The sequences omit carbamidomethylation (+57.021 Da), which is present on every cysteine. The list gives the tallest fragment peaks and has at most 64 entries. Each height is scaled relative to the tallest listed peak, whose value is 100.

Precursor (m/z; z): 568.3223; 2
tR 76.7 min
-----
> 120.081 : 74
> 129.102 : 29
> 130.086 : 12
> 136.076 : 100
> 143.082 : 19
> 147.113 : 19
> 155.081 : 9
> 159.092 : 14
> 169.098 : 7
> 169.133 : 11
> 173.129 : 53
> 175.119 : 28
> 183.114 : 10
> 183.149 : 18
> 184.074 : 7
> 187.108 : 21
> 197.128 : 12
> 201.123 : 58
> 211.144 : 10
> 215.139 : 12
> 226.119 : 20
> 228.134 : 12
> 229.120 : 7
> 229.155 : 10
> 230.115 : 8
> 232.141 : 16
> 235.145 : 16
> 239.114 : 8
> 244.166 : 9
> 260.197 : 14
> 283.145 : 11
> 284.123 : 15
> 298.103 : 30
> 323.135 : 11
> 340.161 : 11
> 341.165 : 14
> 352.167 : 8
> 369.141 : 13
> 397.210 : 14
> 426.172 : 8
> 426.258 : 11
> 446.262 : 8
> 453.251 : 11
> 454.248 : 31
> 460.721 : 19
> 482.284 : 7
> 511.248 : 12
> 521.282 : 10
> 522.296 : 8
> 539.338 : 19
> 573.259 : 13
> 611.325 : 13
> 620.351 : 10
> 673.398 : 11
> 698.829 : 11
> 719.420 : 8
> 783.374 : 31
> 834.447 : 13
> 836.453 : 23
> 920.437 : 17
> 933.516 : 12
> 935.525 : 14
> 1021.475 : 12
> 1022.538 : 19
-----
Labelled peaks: y1 at 147.11, y2 at 260.20, y4 at 446.26, y7 at 836.45, y8 at 935.53, b2 at 201.12, y1-H2O at 129.10, y1-NH3 at 130.09, b2-H2O at 183.11, a2 at 173.13, Imm-Y at 136.08
Top candidate: ISVYNLADLK
Match confidence: 99%
Modifications: none
Precursor mass error: +1.4 ppm
Matched intensity: 30%
Bond coverage: 5 of 9
Measured neutral mass: 1134.630 Da
Order not fixed by the main ion series: I1-S2, Y4-L6, A7-D8

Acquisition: Species sampled: Sporothrix sp. The peptides result from digestion with trypsin. Fragment spectra were generated by HCD and measured on Orbitrap Exploris 480.